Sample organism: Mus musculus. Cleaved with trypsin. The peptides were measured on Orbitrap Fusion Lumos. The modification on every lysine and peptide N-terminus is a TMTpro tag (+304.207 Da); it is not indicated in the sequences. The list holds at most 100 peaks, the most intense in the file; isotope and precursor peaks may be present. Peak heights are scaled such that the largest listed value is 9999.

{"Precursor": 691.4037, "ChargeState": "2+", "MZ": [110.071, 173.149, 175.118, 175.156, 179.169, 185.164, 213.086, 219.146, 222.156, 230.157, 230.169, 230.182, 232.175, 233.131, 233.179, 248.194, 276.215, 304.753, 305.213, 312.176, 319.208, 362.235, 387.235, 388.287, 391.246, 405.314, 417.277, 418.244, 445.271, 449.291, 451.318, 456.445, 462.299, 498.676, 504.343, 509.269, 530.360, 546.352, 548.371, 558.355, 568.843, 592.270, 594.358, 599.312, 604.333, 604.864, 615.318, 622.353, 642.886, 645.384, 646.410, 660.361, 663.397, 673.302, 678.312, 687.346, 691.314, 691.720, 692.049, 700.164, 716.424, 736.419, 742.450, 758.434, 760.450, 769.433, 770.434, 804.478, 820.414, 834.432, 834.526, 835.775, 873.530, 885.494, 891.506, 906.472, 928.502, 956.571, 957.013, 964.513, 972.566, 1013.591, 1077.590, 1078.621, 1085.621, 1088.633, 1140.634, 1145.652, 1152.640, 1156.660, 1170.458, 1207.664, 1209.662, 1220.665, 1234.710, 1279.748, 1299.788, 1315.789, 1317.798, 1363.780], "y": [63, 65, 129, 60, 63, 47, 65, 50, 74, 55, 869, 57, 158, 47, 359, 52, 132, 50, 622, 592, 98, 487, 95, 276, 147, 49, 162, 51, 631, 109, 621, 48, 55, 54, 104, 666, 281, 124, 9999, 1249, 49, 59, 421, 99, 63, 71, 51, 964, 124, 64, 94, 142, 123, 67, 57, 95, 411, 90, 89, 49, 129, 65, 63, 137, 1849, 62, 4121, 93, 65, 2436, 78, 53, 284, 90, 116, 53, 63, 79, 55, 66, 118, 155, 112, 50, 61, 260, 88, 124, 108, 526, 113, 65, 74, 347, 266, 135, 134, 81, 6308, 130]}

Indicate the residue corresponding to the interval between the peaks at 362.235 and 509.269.
The difference is 147.034, which corresponds to methionine (M) with oxidation, residue mass 147.035.

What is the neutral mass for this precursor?
1380.793 Da. Working: subtract the proton mass 1.00728 from the m/z, then multiply by 2.

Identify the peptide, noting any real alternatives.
{"GM(ox)LPDPK": "99%"}

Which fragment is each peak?
internal PD at 213.086 | tag ion at 305.213 | b1 at 362.235 | b2-CH4SO at 445.271 | y1 at 451.318 | b2 at 509.269 | y2-H2O at 530.360 | y2 at 548.371 | b3-CH4SO at 558.355 | a3 at 594.358 | b3 at 622.353 | y3-H2O at 645.384 | y3 at 663.397 | y4 at 760.450 | b5-CH4SO at 770.434 | b5 at 834.432 | y5 at 873.530 | y6-CH4SO at 956.571

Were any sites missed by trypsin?
No.